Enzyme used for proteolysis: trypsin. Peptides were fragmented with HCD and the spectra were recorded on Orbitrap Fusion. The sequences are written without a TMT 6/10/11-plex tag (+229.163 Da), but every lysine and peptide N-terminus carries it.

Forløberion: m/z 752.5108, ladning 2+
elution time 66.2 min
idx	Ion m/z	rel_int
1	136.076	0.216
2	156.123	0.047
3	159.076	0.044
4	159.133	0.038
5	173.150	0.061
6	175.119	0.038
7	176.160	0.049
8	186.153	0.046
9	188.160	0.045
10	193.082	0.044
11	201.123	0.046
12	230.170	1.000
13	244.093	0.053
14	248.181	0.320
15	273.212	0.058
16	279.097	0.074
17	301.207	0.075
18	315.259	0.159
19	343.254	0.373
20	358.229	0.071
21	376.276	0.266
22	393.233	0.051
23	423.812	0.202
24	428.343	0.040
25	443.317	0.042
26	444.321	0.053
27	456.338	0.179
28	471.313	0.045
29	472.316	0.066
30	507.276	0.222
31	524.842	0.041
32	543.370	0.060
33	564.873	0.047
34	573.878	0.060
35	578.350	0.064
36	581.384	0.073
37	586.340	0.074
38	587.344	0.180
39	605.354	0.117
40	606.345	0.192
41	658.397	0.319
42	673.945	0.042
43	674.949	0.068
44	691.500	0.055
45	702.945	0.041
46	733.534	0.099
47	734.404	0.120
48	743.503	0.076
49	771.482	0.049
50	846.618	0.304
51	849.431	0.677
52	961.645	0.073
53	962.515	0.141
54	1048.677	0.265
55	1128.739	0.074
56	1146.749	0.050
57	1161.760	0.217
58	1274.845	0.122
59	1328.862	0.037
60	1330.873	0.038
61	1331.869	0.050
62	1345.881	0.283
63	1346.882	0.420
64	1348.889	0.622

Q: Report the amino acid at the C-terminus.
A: K, that is, lysine.

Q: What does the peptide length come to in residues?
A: A total of 7 residues.

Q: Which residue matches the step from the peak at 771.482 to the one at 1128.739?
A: Subtraction gives 357.257, which matches the residue mass of lysine (K) with a TMT 6/10/11-plex tag (357.258).

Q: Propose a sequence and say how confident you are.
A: LISDLKK
Confidence: 0.99

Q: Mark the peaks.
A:
  376.276 y1
  733.534 y2
  846.618 y3
  961.645 y4
  1048.677 y5
  524.842 y5++
  1161.760 y6
  581.384 y6++
  343.254 b1
  456.338 b2
  543.370 b3
  658.397 b4
  771.482 b5
  1128.739 b6
  564.873 b6++
  472.316 y4-H2O++
  315.259 a1
  428.343 a2
  743.503 p-H2O++
  230.170 whole tag

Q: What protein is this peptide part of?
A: Acetyl-coenzyme A synthetase (AcCoAS, Q9VP61), residues 596 to 602.

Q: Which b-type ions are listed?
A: b1, b2, b3, b4, b5 and b6.